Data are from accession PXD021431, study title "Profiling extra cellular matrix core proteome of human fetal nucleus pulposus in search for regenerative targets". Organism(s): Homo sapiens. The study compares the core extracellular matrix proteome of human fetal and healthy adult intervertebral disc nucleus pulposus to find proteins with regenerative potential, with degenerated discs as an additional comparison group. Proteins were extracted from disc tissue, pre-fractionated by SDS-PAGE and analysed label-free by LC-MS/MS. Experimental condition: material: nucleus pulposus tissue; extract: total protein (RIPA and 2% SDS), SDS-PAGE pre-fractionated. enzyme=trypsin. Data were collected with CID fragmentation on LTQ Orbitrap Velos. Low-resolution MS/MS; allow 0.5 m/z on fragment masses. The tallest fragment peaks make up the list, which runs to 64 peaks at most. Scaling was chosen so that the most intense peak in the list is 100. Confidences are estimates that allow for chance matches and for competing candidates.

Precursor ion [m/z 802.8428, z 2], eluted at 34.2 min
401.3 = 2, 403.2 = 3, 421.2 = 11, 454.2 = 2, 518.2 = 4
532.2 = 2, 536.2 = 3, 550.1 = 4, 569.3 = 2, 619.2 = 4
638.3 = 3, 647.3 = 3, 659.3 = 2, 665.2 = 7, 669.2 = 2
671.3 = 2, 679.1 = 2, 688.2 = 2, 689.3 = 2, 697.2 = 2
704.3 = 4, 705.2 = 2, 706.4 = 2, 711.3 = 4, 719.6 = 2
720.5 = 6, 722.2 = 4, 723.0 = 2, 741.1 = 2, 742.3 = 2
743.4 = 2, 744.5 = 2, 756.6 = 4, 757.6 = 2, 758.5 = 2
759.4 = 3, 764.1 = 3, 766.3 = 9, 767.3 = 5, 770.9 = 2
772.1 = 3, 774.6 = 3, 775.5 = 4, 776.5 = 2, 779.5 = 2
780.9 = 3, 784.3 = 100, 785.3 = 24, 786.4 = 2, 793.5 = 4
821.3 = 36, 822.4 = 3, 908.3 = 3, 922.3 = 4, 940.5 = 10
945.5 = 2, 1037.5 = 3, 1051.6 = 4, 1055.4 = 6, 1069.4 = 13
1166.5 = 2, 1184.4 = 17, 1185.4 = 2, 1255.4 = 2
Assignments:
- y7+, 784.3
- b8+, 821.3
- y7+ 13C, 785.3
- b11+, 1184.4
- y10+, 1069.4
- y4+, 421.2
- y9+, 940.5
- y7-H2O+, 766.3
- b6+, 665.2
- b10+, 1055.4
- y7-H2O+ 13C, 767.3
- y5+, 550.1
- b5-H2O+, 518.2
- b7+, 722.2
- y9-H2O+, 922.3
- b7-H2O+, 704.3
- b8+ 13C, 822.4
- b10-H2O+, 1037.5
- b6-H2O+, 647.3
- b9+, 908.3
- b5+, 536.2
- y4-H2O+, 403.2
- y6+, 697.2
- y5-H2O+, 532.2
- b11-H2O+, 1166.5
- b11+ 13C, 1185.4
- b7-H2O+ 13C, 705.2
Best match: DFSSVEGVSM(ox)EPGTF
Confidence: confident
Chemical formula: C69H101N15O27S | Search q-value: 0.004 | From protein: Collagen alpha-1(XIV) chain (COL14A1, Q05707) | Position in protein: 1242-1256 | Species: Homo sapiens | Observed mass: 1603.671 Da | Stretches of unproven order: D1-V5, P12-F15